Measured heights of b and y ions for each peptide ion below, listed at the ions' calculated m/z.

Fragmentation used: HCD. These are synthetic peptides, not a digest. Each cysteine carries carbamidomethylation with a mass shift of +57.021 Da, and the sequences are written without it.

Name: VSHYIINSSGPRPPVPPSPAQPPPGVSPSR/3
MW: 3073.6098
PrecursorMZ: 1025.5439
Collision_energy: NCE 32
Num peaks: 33
175.119 6 y1
324.167 60 b3
359.204 4 y3
398.719 10 y8^2+
447.246 18 y9^2+
487.230 48 b4
578.293 9 b11^2+
600.314 43 b5
687.362 5 y14^2+
699.378 7 y7
713.398 17 b6
735.889 57 y15^2+
753.397 4 b14^2+
796.431 12 y8
802.931 12 b15^2+
827.441 7 b7
882.476 6 y18^2+
893.484 65 y9
1009.053 12 y20^2+
1021.543 5 y10
1037.563 20 y21^2+
1058.526 4 b10
1081.079 24 y22^2+
1091.574 5 b21^2+
1124.595 34 y23^2+
1181.617 89 y24^2+
1189.632 15 y12
1238.159 100 y25^2+
1294.701 68 y26^2+
1373.717 12 y14
1376.232 49 y27^2+
1470.770 15 y15
1604.854 12 b15

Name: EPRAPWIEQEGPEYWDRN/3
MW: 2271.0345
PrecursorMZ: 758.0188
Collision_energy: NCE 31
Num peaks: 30
133.061 7 y1
227.103 32 b2
276.150 2 b5^2+
289.162 42 y2
295.638 1 y4^2+
369.190 3 b6^2+
377.169 2 y5^2+
383.204 8 b3
404.189 46 y3
425.732 14 b7^2+
454.241 13 b4
490.217 68 y7^2+
518.728 23 y8^2+
551.294 3 b5
554.283 13 b9^2+
590.268 82 y4
618.804 9 b10^2+
647.315 4 b11^2+
737.373 65 b6
753.331 71 y5
760.362 2 b13^2+
850.457 65 b7
882.374 19 y6
979.427 80 y7
1036.448 100 y8
1070.498 1 b17^2+
1107.558 15 b9
1165.491 39 y9
1236.601 17 b10
1422.592 11 y11

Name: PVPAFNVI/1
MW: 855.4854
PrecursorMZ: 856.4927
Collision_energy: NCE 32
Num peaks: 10
132.102 3 y1
197.128 24 b2
231.170 5 y2
294.181 8 b3
365.218 18 b4
492.282 5 y4
626.330 17 b6
660.372 100 y6
725.398 16 b7
759.440 4 y7